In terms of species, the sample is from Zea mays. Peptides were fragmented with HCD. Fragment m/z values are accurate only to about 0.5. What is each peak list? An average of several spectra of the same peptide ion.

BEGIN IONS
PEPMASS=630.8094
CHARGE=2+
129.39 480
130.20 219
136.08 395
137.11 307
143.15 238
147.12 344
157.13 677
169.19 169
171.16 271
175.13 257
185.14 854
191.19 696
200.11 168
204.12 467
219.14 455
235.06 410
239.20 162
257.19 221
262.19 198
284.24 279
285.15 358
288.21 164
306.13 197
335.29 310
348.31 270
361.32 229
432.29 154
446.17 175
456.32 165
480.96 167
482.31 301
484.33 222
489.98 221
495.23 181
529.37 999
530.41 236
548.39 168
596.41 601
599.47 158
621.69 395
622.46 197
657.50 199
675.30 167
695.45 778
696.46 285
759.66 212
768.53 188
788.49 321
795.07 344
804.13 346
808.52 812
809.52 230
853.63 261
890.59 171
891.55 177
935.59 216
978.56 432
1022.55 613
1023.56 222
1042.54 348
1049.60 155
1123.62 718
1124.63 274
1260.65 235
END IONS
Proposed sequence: FASM[+15.9949]LVNFMGK, near certain
Modifications: oxidation on M4
Matched intensity: 33%
Residues whose order the peaks leave open: F1-A2
Fragment annotation: 808.52 (y7), 695.45 (y6), 191.19 (a2), 596.41 (y5), 204.12 (y2), 219.14 (b2), 621.69 (parent-H2O²⁺), 1042.54 (y9), 147.12 (y1), 335.29 (y3), 482.31 (y4), 696.46 (y6 isotope), 348.31 (y6²⁺), 809.52 (y7 isotope), 306.13 (b3), 548.39 (b5-H2O or y10-H2O²⁺), 288.21 (b3-H2O)